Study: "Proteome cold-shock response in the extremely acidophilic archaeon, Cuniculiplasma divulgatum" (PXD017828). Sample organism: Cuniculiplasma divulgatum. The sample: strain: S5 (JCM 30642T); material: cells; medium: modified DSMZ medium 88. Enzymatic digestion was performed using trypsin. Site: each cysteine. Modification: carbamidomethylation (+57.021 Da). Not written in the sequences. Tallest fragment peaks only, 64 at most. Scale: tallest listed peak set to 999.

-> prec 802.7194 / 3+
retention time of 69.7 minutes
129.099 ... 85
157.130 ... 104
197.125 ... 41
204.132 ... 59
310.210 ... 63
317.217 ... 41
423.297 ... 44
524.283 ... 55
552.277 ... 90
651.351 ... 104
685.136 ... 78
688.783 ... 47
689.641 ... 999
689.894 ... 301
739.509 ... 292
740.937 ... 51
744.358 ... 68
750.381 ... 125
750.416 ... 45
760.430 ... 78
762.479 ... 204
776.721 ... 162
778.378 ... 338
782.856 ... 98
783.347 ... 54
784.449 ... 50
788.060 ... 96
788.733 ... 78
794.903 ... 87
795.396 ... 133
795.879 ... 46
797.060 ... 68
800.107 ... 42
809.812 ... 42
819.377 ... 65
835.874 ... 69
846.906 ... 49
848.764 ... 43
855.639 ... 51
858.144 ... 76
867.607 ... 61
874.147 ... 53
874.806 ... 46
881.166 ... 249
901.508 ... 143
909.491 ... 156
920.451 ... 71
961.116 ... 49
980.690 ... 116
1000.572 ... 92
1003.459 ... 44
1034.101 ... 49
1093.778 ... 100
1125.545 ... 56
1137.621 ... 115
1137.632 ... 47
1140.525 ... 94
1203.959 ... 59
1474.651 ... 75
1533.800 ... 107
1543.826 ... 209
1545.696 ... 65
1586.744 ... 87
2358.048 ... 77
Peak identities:
* 782.86 = y14++
* 797.06 = parent-NH3+++
* 819.38 = y7
* 1003.46 = y18++
* 1140.53 = y10
Matches:
  IATDSLQIFGGYGYTTDLDAER: 60%
Precursor neutral mass: 2405.136 Da